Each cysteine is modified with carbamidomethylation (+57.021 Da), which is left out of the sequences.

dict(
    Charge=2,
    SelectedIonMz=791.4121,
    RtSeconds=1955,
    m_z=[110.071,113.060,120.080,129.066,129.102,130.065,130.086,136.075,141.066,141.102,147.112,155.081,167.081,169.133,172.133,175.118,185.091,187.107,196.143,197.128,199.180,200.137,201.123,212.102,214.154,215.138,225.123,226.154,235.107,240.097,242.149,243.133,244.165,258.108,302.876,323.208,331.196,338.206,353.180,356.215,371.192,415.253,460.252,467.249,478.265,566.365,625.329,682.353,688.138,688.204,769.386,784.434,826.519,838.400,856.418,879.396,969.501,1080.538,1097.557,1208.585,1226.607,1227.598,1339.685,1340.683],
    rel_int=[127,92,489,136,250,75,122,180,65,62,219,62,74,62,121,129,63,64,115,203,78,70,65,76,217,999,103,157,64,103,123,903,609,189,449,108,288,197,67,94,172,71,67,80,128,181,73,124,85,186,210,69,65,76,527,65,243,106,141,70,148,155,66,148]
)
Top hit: Q[+0.9840]IIEQLSSGFFSPK
Probability correct: 0.99
Formula: C73H112N16O23
Calculated mass: 1580.8086 Da
Explained intensity: 70%
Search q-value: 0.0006
Neutral mass: 1580.810 Da
Order taken from the database: Q1-I2
Matched peaks:
m/z 120.08: imm. F
m/z 129.10: y1-H2O
m/z 130.09: y1-NH3
m/z 147.11: y1
m/z 167.08: internal SP-H2O
m/z 185.09: internal SP
m/z 201.12: internal LS
m/z 214.15: internal QL-CO
m/z 215.14: a2
m/z 225.12: b2-H2O
m/z 226.15: y2-H2O
m/z 235.11: internal FS
m/z 240.10: internal EQ-H2O
m/z 242.15: internal QL
m/z 243.13: b2
m/z 244.17: y2
m/z 258.11: internal EQ
m/z 331.20: y3
m/z 338.21: b3-H2O
m/z 353.18: internal IEQ-H2O
m/z 356.22: b3
m/z 371.19: internal IEQ
m/z 460.25: y4-H2O
m/z 467.25: b4-H2O
m/z 478.27: y4
m/z 625.33: y5
m/z 682.35: y6
m/z 769.39: y7
m/z 838.40: y8-H2O
m/z 856.42: y8
m/z 969.50: y9
m/z 1080.54: y10-NH3
m/z 1097.56: y10
m/z 1208.59: y11-H2O
m/z 1226.61: y11
m/z 1339.69: y12

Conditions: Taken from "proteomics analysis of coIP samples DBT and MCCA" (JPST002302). Organism: Mus musculus. Conditions of this sample: treatment: anti-MCCA antibody pull-down. Proteins were proteolysed with trypsin. The measurements used Q Exactive as the mass spectrometer and HCD for fragmentation.